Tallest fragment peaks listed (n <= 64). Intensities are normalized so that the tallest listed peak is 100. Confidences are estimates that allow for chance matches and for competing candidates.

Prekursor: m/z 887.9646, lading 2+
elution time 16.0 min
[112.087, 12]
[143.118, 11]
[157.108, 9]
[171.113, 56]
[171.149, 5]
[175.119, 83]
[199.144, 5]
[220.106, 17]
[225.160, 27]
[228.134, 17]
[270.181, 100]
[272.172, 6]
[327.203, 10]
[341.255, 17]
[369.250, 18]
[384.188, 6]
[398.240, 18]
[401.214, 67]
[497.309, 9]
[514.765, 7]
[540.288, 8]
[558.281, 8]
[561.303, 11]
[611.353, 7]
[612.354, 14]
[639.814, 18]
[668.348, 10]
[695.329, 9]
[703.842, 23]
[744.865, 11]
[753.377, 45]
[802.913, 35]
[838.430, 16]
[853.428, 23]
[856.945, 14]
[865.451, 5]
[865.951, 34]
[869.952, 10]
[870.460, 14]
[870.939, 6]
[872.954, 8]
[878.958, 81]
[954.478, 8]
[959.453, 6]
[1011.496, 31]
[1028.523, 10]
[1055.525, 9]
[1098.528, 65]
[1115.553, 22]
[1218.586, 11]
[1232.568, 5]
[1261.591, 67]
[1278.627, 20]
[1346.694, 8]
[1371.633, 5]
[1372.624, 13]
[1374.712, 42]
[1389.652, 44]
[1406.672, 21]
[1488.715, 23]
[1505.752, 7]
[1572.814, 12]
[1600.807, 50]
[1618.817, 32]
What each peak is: 175.119 = y1+, 401.214 = y3+, 870.460 = y7+, 1028.523 = y9+, 514.765 = y9++, 1115.553 = y10+, 558.281 = y10++, 1278.627 = y11+, 639.814 = y11++, 1406.672 = y12+, 703.842 = y12++, 1505.752 = y13+, 753.377 = y13++, 802.913 = y14++, 838.430 = y15++, 171.113 = b2+, 270.181 = b3+, 369.250 = b4+, 497.309 = b5+, 1374.712 = b13+, 1600.807 = b15+, 157.108 = y1-H2O+, 384.188 = y3-NH3+, 540.288 = y4-NH3+, 668.348 = y5-NH3+, 853.428 = y7-NH3+, 954.478 = y8-NH3+, 1011.496 = y9-NH3+, 1098.528 = y10-NH3+, 1261.591 = y11-NH3+, 1389.652 = y12-NH3+, 695.329 = y12-NH3++, 1488.715 = y13-NH3+, 744.865 = y13-NH3++, 143.118 = a2+, 341.255 = a4+, 1572.814 = a15+, 878.958 = parent-H2O++, 171.149 = int VV-CO, 199.144 = int VV, 228.134 = int VQ, 327.203 = int VVQ, 398.240 = int AVVQ, 112.087 = R-NH3 immonium
Likeliest peptide: VAVVQYSGTGQQRPER (near certain)
Modifications: none; Elemental formula: C75H123N25O25; Precursor mass error: +1.4 ppm; Cleavages seen: 10 of 15; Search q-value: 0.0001; Taxon: Homo sapiens; Precursor neutral mass: 1773.915 Da; Order taken from the database: G8-T9, G10-R13, P14-E15

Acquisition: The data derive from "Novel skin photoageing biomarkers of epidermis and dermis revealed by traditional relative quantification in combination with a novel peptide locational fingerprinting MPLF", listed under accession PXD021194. Source species: Homo sapiens. Digestion was done with trypsin. Run on Q Exactive.